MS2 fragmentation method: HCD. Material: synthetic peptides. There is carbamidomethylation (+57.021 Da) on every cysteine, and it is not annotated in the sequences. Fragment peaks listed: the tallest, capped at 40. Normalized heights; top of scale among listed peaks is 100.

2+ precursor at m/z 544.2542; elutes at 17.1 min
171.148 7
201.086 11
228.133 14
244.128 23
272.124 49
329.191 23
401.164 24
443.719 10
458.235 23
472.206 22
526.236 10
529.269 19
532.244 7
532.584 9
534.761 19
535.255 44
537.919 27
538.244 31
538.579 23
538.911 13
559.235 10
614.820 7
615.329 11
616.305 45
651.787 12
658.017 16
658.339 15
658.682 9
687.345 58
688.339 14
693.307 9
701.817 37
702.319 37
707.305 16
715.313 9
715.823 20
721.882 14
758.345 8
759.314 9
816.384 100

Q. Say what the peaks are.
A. 201.086: internal EA, 244.128: a3, 272.124: b3, 329.191: y3, 401.164: b4, 458.235: y4, 472.206: b5, 529.269: y5, 535.255: precursor-H2O++, 559.235: b6, 616.305: y6, 687.345: y7, 759.314: b8, 816.384: y8

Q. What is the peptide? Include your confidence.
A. {"DGVEASAEGPR": "secure"}

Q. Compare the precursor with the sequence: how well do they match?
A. Compared with the calculated m/z (544.2544), the error amounts to -0.3 ppm.